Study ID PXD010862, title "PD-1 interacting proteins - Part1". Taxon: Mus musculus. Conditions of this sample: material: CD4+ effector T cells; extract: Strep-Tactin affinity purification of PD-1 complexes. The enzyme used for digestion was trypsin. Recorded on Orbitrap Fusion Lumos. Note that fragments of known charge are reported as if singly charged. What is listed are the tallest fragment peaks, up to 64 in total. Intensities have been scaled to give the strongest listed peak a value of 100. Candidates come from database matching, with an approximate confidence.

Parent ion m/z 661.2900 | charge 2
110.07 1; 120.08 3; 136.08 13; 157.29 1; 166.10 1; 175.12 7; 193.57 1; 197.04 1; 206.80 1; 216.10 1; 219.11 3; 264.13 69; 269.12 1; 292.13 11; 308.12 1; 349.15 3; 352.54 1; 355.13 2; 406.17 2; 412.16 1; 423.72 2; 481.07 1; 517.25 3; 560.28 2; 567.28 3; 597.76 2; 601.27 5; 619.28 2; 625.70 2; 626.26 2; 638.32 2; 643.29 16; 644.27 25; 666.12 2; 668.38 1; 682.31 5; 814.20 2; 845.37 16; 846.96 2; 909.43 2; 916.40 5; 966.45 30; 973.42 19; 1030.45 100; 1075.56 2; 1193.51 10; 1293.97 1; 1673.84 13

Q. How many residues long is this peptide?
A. Peptide length = 12 residues.

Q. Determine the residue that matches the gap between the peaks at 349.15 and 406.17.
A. The residue matching the gap of 57.02 is glycine (G), residue mass 57.02.

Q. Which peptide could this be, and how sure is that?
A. (cam)-AYGGAYDVM(ox)SSK
Confidence: 85%
Could also be: something unlisted, 15%

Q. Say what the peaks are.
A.
- 136.08: imm(Y)
- 264.13: a2
- 292.13: b2
- 349.15: b3
- 406.17: b4
- 567.28: y5
- 682.31: y6
- 845.37: y7
- 909.43: y9-CH4SO
- 916.40: y8
- 966.45: y10-CH4SO
- 973.42: y9
- 1030.45: y10
- 1193.51: y11

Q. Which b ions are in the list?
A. b2, b3 and b4.

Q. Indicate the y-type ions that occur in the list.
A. y5, y6, y7, y8, y9, y10 and y11.

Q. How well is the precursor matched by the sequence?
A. We calculate m/z 661.2901, so the error is -0.1 ppm.

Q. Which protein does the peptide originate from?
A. Propionyl-CoA carboxylase beta chain, mitochondrial (Pccb, Q99MN9), residues 436 to 447.